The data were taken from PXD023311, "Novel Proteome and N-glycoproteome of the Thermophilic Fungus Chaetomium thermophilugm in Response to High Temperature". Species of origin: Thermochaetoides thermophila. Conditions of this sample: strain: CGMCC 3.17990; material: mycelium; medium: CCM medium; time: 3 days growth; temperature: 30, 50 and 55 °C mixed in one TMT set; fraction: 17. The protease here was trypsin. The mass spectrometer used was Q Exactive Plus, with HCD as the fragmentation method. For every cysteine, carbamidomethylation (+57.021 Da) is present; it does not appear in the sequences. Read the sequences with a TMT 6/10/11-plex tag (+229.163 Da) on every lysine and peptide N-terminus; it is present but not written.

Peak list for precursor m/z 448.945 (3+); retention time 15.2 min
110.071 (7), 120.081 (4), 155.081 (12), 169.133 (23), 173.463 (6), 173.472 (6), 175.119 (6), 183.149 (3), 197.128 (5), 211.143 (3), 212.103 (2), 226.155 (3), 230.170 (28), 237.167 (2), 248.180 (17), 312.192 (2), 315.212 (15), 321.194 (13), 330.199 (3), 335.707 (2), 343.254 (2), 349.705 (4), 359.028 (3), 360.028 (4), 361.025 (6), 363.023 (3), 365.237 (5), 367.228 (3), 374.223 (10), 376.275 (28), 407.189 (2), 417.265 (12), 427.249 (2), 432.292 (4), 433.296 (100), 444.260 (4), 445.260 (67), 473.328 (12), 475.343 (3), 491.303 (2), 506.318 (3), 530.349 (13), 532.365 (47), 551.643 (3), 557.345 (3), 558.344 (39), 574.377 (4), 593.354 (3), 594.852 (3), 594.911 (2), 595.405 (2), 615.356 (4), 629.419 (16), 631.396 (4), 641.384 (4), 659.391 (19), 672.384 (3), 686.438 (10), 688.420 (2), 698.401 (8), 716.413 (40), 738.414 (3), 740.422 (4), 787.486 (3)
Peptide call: GSAITGPVGK
Chance of being right: 99%
Modified residues: only the fixed ones | Molecular formula: C54[13C]8H107N13[15N]2O17 | Calculated monoisotopic mass: 1343.8178 Da | Explained intensity: 74% | Backbone bonds with an ion: 8 of 9 | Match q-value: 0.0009 | Protein: 60S ribosomal protein l23-like protein (CTHT_0074440, G0SI44) | Measured neutral mass: 1343.813 Da | Residues whose order the peaks leave open: G1-S2
Labelled peaks:
mz,ion
376.28,y1 +K
433.30,y2 +G
532.37,y3 +V
629.42,y4 +P
315.21,y4(2+)
686.44,y5 +G
787.49,y6 +T
374.22,b2 +GS
445.26,b3 +A
558.34,b4 +I
659.39,b5 +T
716.41,b6 +G
427.25,b3-H2O
641.38,b5-H2O
698.40,b6-H2O
417.27,a3
530.35,a4
631.40,a5
688.42,a6
155.08,int GP
169.13,int PV-CO
197.13,int PV
230.17,whole tag